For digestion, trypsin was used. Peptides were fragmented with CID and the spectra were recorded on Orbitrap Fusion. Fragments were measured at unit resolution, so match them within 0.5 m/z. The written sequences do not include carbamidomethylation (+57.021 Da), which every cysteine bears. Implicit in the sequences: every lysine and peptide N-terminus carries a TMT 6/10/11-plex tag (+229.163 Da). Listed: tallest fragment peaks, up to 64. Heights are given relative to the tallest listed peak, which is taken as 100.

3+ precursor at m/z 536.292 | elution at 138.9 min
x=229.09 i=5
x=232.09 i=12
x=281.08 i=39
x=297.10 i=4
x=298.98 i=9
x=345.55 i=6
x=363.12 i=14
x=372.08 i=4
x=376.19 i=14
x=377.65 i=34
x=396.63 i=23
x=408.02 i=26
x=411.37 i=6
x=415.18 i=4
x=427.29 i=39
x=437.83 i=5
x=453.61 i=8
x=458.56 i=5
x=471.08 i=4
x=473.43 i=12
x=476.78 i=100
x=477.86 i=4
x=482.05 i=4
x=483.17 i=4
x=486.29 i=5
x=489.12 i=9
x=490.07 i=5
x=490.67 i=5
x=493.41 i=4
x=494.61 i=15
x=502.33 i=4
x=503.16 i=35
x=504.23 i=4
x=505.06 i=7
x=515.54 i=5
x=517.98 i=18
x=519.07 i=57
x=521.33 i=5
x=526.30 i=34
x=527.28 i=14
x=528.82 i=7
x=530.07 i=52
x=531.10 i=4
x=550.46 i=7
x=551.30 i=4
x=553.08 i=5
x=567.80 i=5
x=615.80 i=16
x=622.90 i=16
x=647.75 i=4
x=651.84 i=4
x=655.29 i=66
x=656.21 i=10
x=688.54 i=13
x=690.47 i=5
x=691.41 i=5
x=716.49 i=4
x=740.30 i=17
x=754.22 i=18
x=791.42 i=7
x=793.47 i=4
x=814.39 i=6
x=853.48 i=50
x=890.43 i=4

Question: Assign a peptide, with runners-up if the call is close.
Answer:
  WLPGGLVEYMGR (99%)

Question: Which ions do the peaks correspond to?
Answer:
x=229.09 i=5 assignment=?
x=232.09 i=12 assignment=y2+
x=281.08 i=39 assignment=?
x=297.10 i=4 assignment=?
x=298.98 i=9 assignment=?
x=345.55 i=6 assignment=?
x=363.12 i=14 assignment=y3+
x=372.08 i=4 assignment=?
x=376.19 i=14 assignment=?
x=377.65 i=34 assignment=y6++
x=396.63 i=23 assignment=?
x=408.02 i=26 assignment=?
x=411.37 i=6 assignment=?
x=415.18 i=4 assignment=?
x=427.29 i=39 assignment=b6++
x=437.83 i=5 assignment=?
x=453.61 i=8 assignment=?
x=458.56 i=5 assignment=?
x=471.08 i=4 assignment=?
x=473.43 i=12 assignment=?
x=476.78 i=100 assignment=b7++
x=477.86 i=4 assignment=?
x=482.05 i=4 assignment=?
x=483.17 i=4 assignment=?
x=486.29 i=5 assignment=?
x=489.12 i=9 assignment=?
x=490.07 i=5 assignment=?
x=490.67 i=5 assignment=?
x=493.41 i=4 assignment=?
x=494.61 i=15 assignment=?
x=502.33 i=4 assignment=?
x=503.16 i=35 assignment=?
x=504.23 i=4 assignment=?
x=505.06 i=7 assignment=?
x=515.54 i=5 assignment=?
x=517.98 i=18 assignment=?
x=519.07 i=57 assignment=?
x=521.33 i=5 assignment=?
x=526.30 i=34 assignment=y4+
x=527.28 i=14 assignment=y4+ isotope
x=528.82 i=7 assignment=?
x=530.07 i=52 assignment=?
x=531.10 i=4 assignment=?
x=550.46 i=7 assignment=?
x=551.30 i=4 assignment=?
x=553.08 i=5 assignment=?
x=567.80 i=5 assignment=?
x=615.80 i=16 assignment=?
x=622.90 i=16 assignment=b9++
x=647.75 i=4 assignment=?
x=651.84 i=4 assignment=?
x=655.29 i=66 assignment=y5+
x=656.21 i=10 assignment=y5+ isotope
x=688.54 i=13 assignment=b10++
x=690.47 i=5 assignment=?
x=691.41 i=5 assignment=?
x=716.49 i=4 assignment=?
x=740.30 i=17 assignment=b5+
x=754.22 i=18 assignment=y6+
x=791.42 i=7 assignment=?
x=793.47 i=4 assignment=?
x=814.39 i=6 assignment=?
x=853.48 i=50 assignment=b6+
x=890.43 i=4 assignment=?

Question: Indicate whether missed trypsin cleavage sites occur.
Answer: Count: 0.

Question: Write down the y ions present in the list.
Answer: y2, y3, y4, y5 and y6.

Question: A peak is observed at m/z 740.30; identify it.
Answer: m/z 740.30 is assigned as b5+, that is, the first 5 residues (WLPGG), charge 1+.